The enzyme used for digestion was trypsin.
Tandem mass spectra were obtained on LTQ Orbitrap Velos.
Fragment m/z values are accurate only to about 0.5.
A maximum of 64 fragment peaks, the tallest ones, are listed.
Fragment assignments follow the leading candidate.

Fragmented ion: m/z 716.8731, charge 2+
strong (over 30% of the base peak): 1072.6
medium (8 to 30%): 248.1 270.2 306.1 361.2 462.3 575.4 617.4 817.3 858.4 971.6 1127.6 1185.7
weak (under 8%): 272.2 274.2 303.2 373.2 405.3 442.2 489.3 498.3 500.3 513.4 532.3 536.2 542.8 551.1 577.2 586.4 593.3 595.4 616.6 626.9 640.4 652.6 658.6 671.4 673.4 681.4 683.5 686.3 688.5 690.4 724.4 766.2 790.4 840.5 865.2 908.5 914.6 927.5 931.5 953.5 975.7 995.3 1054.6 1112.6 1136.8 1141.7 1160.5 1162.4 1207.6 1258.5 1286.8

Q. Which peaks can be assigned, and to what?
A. 248.1 [b2], 306.1 [y2], 361.2 [b3], 405.3 [y3], 462.3 [y4], 575.4 [y5], 593.3 [y11(2+)], 671.4 [y6-NH3], 673.4 [y12(2+)], 688.5 [y6], 817.3 [y7], 840.5 [b8-H2O], 858.4 [b8], 953.5 [b9-H2O], 971.6 [b9], 975.7 [y9], 1054.6 [y10-H2O], 1072.6 [y10], 1127.6 [b11], 1185.7 [y11]

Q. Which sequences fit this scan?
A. SC(+57.02)LPSAEIIGVMR 99%

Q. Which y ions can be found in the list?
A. y2, y3, y4, y5, y6, y7, y9, y10, y11 and y12.

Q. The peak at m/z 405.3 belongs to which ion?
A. m/z 405.3 is due to y3, that is, the last 3 residues (VMR), charge 1+.